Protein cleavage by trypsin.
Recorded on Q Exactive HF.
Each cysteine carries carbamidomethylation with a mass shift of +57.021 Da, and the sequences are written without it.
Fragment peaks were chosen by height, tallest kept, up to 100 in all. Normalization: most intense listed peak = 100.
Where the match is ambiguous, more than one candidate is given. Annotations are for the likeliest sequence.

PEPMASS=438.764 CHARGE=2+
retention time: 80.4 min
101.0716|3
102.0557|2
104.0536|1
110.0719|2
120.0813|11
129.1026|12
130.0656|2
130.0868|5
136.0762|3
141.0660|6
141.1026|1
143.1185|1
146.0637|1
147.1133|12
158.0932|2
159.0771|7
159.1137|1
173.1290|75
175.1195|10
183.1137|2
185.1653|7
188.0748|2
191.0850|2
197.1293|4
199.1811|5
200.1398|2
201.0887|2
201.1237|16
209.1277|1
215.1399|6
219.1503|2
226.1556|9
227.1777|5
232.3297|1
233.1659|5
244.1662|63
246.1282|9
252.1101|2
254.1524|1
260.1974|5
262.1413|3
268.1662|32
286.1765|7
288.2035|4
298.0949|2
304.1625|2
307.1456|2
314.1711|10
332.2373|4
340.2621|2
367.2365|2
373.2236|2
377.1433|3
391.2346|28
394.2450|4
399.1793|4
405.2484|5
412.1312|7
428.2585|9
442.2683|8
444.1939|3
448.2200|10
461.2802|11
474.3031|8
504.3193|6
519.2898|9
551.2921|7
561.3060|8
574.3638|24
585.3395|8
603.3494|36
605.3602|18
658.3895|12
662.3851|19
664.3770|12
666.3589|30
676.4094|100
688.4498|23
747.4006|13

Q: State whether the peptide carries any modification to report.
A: Modifications to report: none.

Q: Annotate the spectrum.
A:
120.0813,immonium F
129.1026,y1-H2O
130.0868,y1-NH3
147.1133,y1
173.1290,a2
183.1137,b2-H2O
197.1293,int TL-H2O
201.1237,b2
215.1399,int TL
226.1556,y2-H2O
244.1662,y2
254.1524,b3-H2O
268.1662,int ATL-H2O
286.1765,int ATL
373.2236,y3-H2O
391.2346,y3
504.3193,y4
658.3895,y6-H2O
676.4094,y6

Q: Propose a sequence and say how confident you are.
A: TVATLFPK
Confidence: 99%
Alternatives: none

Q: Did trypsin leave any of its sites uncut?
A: None.